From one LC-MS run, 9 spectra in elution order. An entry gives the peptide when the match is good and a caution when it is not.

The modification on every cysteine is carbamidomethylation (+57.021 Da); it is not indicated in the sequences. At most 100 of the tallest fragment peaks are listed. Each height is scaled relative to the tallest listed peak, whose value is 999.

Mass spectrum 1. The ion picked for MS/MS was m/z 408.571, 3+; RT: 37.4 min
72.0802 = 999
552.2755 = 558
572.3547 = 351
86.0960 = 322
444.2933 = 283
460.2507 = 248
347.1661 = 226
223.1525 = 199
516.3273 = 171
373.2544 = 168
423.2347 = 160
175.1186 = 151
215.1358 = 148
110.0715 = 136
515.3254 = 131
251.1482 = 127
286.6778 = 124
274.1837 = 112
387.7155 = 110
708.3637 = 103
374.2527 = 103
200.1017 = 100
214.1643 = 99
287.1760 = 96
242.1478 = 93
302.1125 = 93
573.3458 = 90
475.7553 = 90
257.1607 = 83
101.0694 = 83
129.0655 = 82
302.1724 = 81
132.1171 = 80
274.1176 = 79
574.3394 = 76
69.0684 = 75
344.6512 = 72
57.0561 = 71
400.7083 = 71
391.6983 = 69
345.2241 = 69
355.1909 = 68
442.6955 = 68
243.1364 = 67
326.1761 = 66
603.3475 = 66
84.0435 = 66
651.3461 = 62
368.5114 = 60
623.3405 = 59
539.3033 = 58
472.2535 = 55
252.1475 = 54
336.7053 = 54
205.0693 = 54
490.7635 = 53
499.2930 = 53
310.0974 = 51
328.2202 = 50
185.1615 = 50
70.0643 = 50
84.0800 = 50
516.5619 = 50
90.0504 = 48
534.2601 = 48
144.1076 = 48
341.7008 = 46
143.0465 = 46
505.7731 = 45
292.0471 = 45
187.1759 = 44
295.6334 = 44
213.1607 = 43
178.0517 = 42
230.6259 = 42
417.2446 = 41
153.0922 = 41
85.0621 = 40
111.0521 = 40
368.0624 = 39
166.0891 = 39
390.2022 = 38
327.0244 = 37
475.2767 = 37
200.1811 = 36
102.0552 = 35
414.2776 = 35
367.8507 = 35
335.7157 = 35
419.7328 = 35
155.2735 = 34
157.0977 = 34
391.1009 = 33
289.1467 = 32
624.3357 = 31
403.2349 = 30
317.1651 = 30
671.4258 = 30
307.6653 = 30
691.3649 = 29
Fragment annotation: {"y1": 175.1186, "y2": 274.1837, "y3": 373.2544, "y4": 444.2933, "y5": 515.3254, "y6": 572.3547, "y6++": 286.6778, "y7": 671.4258, "b2": 251.1482, "b4": 423.2347, "b5": 552.2755, "b6": 651.3461, "b6++": 326.1761, "b7": 708.3637, "b8++": 390.2022, "y2-NH3": 257.1607, "b5-H2O": 534.2601, "b6-H2O++": 317.1651, "a2": 223.1525, "internal GA-CO": 101.0694, "internal GA": 129.0655, "internal VG": 157.0977, "internal GAA": 200.1017, "internal AAV": 242.1478, "immonium V": 72.0802, "immonium E-H2O": 84.0435, "immonium L/I": 86.0960, "immonium E": 102.0552, "immonium H": 110.0715, "y5 isotope": 516.3273}
Call: HITAEVGAAVVR as its M+1 isotope
Reliability: 0.99

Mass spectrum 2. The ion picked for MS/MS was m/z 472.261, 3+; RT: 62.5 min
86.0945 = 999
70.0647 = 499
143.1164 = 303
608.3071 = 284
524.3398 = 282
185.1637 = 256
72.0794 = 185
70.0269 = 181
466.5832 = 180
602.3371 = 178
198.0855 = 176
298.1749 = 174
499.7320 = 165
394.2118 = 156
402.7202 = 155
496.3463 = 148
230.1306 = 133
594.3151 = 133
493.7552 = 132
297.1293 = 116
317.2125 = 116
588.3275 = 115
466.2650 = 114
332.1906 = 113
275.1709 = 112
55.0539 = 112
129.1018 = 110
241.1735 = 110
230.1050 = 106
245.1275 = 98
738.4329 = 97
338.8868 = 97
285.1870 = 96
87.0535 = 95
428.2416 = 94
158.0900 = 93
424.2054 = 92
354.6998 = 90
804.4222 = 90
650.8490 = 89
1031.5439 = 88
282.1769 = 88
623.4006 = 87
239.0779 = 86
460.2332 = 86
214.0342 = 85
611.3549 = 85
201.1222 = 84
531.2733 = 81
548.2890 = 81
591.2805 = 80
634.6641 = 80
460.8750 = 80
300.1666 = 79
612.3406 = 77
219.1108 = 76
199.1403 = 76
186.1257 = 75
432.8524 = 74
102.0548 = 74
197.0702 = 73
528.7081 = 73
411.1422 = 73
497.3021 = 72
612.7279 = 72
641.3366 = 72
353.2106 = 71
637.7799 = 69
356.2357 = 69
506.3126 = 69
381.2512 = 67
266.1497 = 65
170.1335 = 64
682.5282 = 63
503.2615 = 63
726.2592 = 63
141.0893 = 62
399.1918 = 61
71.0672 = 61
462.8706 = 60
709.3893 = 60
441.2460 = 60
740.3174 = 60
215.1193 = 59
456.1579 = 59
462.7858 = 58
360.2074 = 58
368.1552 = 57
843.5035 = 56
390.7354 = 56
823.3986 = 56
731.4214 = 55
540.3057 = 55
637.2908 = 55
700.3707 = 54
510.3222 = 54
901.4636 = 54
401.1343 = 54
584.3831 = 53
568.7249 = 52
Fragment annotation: no ion series assigned
Call: no reliable match

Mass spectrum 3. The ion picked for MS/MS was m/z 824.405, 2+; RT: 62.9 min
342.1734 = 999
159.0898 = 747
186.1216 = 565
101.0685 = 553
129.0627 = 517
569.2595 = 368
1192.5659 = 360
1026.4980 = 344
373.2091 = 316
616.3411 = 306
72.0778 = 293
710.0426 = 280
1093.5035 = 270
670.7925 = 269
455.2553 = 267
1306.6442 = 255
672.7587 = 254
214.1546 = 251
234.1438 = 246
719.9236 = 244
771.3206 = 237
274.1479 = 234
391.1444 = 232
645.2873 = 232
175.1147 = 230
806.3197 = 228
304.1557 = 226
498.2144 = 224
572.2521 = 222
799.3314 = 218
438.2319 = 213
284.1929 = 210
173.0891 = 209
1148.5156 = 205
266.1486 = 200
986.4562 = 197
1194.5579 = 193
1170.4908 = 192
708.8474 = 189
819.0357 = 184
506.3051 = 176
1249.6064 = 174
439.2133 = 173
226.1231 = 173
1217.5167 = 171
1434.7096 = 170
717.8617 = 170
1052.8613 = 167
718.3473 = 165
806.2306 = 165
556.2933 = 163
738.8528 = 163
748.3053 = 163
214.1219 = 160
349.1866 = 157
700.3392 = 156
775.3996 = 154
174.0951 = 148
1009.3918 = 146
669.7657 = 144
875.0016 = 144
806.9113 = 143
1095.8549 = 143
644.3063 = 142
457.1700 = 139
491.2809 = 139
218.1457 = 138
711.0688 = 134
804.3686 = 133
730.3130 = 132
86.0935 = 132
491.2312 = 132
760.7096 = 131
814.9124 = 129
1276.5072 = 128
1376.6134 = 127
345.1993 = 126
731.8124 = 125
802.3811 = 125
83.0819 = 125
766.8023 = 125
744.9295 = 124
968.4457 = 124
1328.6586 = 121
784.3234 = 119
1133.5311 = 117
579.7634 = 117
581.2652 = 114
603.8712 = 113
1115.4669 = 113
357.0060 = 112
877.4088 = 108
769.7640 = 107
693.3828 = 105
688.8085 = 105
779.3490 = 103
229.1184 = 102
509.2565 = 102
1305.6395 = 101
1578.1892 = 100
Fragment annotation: {"y2": 234.1438, "y5": 616.3411, "y7": 877.4088, "y7++": 439.2133, "y9": 1093.5035, "y10": 1192.5659, "y11": 1305.6395, "b2": 214.1219, "b3": 342.1734, "b4": 455.2553, "y12-NH3++": 708.8474, "b4-NH3": 438.2319, "a2": 186.1216, "parent-H2O++": 814.9124, "immonium V": 72.0778, "immonium L/I": 86.0935, "immonium W": 159.0898, "y11 isotope": 1306.6442}
Call: NVQIVDTTCPWVSK as its M+1 isotope
Reliability: 0.90

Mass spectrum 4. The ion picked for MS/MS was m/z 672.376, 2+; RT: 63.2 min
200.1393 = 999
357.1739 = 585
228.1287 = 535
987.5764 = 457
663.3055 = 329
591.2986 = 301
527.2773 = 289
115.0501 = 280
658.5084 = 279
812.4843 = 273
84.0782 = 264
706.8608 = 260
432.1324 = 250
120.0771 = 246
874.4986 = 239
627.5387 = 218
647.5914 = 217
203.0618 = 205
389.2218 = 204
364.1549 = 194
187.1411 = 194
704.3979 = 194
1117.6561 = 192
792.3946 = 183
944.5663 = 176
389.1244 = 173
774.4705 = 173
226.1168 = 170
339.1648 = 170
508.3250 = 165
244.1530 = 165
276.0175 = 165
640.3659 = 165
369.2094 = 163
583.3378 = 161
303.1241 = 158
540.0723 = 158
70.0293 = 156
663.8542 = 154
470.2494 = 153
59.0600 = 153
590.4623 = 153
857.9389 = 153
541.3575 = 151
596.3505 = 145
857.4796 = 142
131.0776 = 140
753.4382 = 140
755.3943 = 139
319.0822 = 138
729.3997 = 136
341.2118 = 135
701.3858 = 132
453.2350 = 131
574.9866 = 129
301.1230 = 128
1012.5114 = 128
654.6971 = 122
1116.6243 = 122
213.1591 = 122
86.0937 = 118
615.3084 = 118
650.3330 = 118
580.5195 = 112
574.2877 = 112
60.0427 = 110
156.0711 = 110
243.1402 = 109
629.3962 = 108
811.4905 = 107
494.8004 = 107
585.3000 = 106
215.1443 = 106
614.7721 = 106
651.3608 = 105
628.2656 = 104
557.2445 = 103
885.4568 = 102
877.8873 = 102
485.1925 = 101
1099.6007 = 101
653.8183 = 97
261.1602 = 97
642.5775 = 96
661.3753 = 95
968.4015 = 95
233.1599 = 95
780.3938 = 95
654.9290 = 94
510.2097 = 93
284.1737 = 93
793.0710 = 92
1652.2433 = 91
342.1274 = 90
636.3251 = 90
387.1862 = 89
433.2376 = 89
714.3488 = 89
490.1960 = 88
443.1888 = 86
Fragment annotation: {"y3": 433.2376, "y5": 591.2986, "y6": 704.3979, "y8": 874.4986, "y9": 987.5764, "y10": 1116.6243, "b2": 228.1287, "b3": 357.1739, "b4": 470.2494, "b5": 527.2773, "b6": 640.3659, "b7": 753.4382, "y5-NH3": 574.2877, "y8-NH3": 857.4796, "y10-NH3": 1099.6007, "b3-H2O": 339.1648, "b4-NH3": 453.2350, "a2": 200.1393, "parent-NH3++": 663.8542, "internal IGTD": 387.1862, "immonium L/I": 86.0937}
Call: NIEIGIIGTDK[+43.0058]K
Reliability: 0.45
Other possibilities: NIEIGIIGTDKK[+43.0058] - 0.45

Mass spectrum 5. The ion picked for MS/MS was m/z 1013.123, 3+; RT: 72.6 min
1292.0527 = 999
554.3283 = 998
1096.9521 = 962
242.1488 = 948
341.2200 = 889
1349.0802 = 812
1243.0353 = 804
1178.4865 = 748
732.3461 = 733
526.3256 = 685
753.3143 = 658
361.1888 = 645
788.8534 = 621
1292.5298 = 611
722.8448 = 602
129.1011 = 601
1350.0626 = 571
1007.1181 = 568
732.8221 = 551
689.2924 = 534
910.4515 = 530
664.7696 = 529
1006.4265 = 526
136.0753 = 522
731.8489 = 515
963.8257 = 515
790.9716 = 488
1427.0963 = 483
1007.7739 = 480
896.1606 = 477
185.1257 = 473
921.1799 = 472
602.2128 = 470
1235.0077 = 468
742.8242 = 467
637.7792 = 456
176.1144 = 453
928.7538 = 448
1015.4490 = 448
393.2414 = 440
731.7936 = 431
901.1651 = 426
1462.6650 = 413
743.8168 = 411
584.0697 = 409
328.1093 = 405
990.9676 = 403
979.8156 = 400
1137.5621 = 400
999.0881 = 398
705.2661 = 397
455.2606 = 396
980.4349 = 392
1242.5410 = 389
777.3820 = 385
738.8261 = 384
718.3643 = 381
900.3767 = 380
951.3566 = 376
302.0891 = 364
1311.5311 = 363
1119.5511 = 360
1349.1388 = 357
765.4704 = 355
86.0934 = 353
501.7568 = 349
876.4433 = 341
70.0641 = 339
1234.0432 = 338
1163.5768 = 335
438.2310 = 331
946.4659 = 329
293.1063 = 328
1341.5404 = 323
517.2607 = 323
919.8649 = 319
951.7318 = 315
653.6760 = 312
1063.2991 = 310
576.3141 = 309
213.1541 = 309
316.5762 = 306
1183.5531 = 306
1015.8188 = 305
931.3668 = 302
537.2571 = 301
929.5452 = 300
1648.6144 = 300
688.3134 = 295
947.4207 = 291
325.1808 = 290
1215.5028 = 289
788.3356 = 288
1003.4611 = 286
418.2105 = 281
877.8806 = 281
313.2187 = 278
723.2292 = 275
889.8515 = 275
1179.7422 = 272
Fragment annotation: {"y3": 361.1888, "y4": 418.2105, "y8++": 438.2310, "y9": 946.4659, "y14": 1462.6650, "y14++": 731.8489, "y19++": 1015.4490, "y20++": 1096.9521, "y21++": 1178.4865, "y22++": 1242.5410, "y23++": 1292.0527, "y24++": 1349.0802, "b2": 185.1257, "b3": 242.1488, "b4": 341.2200, "b5": 455.2606, "b6": 554.3283, "b10": 1137.5621, "y14-H2O++": 722.8448, "y19-H2O++": 1006.4265, "b10-H2O": 1119.5511, "parent-H2O+++": 1007.1181, "immonium P": 70.0641, "immonium L/I": 86.0934, "immonium Y": 136.0753, "y14++ isotope": 732.3461, "y22++ isotope": 1243.0353}
Call: LAGVNVQYYEDETAPTGTCAVCVVGGER + a sodium ion in place of a proton (+21.982 Da) (site open)
Reliability: 0.90

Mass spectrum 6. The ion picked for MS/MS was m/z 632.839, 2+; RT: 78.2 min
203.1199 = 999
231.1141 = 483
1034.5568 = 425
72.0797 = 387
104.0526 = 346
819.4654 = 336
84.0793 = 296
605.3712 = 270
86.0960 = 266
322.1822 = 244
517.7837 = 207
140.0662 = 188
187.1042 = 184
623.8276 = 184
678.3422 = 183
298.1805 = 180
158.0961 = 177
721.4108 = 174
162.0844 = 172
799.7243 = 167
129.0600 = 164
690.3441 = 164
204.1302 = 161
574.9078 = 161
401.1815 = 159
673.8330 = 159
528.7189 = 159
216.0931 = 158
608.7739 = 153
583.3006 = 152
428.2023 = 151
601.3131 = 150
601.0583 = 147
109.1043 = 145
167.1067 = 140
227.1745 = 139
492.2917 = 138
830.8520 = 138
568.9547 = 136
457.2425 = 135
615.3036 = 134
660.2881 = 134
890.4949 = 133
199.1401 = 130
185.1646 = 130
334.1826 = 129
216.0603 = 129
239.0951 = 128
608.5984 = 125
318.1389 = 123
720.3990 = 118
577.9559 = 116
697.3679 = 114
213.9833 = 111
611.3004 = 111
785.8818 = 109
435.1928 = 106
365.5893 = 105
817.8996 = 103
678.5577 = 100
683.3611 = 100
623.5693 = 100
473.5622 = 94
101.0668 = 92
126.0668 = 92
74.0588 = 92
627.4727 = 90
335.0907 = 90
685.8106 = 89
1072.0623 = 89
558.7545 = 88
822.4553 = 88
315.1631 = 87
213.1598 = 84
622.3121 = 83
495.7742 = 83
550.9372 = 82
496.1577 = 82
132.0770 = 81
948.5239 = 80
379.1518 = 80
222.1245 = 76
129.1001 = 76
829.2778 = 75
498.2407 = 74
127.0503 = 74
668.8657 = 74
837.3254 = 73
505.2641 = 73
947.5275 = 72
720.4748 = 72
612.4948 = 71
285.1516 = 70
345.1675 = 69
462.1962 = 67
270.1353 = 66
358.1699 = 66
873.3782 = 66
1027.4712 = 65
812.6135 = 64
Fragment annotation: no ion series assigned
Call: no peptide assigned

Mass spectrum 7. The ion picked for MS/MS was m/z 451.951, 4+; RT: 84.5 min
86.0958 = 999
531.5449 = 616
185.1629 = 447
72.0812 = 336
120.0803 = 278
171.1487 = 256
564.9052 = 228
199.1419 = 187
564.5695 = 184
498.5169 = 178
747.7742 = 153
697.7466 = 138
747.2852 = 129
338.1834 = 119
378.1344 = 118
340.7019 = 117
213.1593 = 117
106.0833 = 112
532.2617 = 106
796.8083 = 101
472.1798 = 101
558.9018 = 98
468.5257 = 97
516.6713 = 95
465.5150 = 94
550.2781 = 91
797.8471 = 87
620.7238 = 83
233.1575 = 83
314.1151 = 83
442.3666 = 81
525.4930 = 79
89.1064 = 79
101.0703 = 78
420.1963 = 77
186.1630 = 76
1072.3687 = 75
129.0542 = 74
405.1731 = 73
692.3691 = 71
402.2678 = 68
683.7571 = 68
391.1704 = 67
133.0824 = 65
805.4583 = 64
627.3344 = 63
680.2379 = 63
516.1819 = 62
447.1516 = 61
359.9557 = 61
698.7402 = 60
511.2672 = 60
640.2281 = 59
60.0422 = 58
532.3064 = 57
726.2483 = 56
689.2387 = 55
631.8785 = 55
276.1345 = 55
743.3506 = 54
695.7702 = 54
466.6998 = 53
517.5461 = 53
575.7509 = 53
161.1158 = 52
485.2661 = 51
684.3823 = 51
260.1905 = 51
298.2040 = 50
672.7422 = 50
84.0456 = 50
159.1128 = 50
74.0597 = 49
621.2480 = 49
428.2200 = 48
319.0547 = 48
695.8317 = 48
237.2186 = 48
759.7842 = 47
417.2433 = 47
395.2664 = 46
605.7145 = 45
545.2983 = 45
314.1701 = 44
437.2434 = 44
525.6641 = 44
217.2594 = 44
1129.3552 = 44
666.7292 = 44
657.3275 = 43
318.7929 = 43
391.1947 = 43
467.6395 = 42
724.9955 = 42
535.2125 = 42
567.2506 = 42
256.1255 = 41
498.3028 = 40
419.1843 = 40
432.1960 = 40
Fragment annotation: no ion series assigned
Call: not identified

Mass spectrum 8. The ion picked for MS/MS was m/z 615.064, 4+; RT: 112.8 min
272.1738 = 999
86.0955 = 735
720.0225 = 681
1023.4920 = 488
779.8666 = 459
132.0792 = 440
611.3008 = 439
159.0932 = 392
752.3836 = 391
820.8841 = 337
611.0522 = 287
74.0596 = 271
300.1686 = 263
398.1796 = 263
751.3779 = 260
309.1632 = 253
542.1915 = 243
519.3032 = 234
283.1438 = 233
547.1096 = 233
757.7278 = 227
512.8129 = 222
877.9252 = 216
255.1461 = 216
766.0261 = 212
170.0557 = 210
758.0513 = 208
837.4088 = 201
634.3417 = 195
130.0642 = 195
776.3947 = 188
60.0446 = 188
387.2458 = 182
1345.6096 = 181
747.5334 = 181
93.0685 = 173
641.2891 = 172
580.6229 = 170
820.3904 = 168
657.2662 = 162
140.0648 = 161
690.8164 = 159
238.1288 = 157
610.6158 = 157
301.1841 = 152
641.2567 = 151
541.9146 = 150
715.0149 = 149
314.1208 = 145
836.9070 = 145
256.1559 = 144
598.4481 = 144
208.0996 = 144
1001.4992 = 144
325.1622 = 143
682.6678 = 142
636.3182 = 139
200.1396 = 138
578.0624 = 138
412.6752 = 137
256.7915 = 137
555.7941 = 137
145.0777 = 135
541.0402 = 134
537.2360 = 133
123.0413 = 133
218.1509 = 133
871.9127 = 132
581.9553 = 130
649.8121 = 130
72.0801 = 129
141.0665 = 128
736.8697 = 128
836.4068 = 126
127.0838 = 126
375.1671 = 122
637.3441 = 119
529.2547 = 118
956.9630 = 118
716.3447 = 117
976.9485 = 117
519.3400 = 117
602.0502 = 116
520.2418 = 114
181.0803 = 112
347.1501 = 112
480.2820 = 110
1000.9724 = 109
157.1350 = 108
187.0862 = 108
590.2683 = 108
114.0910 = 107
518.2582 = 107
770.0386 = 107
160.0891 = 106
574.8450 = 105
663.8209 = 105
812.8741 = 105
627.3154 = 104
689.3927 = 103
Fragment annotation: {"y1++": 74.0596, "y2": 218.1509, "y5": 519.3032, "y10++": 529.2547, "y12++": 636.3182, "y15++": 779.8666, "y16++": 836.4068, "y17++": 871.9127, "b2": 300.1686, "y2-H2O": 200.1396, "y10-H2O++": 520.2418, "y12-H2O++": 627.3154, "y19-H2O++": 956.9630, "a2": 272.1738, "immonium S": 60.0446, "immonium L/I": 86.0955, "immonium W": 159.0932, "y16++ isotope": 836.9070, "y16++ 2nd isotope": 837.4088}
Call: WLLGGTSALSEATISNLADTLSAK with a potassium ion in place of a proton (+37.956 Da); the site is not settled
Reliability: 0.25

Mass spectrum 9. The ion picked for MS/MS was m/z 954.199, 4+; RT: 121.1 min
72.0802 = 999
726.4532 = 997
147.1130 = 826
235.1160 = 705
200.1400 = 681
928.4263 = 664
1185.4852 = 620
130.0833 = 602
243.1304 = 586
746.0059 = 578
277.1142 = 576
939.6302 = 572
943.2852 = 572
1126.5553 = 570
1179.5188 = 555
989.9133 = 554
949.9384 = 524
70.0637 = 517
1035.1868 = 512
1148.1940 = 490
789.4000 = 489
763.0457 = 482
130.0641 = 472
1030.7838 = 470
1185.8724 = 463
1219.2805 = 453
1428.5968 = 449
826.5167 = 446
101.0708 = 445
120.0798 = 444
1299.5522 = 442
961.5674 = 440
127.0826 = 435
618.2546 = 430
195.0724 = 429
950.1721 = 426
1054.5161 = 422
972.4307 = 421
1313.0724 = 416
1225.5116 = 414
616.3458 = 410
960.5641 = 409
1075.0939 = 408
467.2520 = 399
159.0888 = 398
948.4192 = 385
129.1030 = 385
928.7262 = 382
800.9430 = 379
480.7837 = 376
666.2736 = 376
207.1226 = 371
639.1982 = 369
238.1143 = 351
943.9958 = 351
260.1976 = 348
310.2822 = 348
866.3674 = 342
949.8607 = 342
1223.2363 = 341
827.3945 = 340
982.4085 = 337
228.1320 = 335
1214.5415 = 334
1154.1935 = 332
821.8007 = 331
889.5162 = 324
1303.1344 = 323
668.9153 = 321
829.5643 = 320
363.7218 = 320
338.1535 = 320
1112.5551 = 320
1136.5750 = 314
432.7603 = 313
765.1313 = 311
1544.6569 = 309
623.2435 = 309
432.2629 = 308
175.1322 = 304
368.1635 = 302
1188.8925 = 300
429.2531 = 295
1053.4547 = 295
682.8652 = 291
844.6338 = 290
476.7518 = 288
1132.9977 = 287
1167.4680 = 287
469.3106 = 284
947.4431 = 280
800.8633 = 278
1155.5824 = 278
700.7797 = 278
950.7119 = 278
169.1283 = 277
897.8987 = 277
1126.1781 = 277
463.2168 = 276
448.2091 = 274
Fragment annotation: {"y1": 147.1130, "y2": 260.1976, "y8": 726.4532, "y8++": 363.7218, "y9++": 432.2629, "y10": 960.5641, "y10++": 480.7837, "y13++": 682.8652, "b2": 228.1320, "b12": 1428.5968, "b26++": 1544.6569, "y1-H2O": 129.1030, "a2": 200.1400, "parent-NH3++++": 949.9384, "immonium P": 70.0637, "immonium V": 72.0802, "immonium Q": 101.0708, "immonium F": 120.0798, "immonium W": 159.0888, "y9++ isotope": 432.7603, "y10 isotope": 961.5674}
Call: NIQTCLEEAFSPYGISDWNSVFWAPHPGGAAIIK with a calcium ion in place of two protons (+37.947 Da); the site is not settled
Reliability: 0.40

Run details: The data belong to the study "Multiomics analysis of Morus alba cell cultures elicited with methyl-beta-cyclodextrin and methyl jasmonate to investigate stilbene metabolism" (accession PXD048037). The sample is from Morus alba. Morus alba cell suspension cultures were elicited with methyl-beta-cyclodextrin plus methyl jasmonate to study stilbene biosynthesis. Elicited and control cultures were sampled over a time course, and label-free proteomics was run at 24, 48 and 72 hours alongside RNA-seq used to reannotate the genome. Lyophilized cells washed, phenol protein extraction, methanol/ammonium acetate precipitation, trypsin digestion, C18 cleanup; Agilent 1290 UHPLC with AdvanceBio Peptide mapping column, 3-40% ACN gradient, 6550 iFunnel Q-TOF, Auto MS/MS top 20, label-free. The sample: material: suspension culture cells; extract: total protein, phenol extraction, tryptic digest. The digest was prepared with trypsin. The spectra come from 6550 iFunnel Q-TOF LC/MS, and fragmentation was by CID.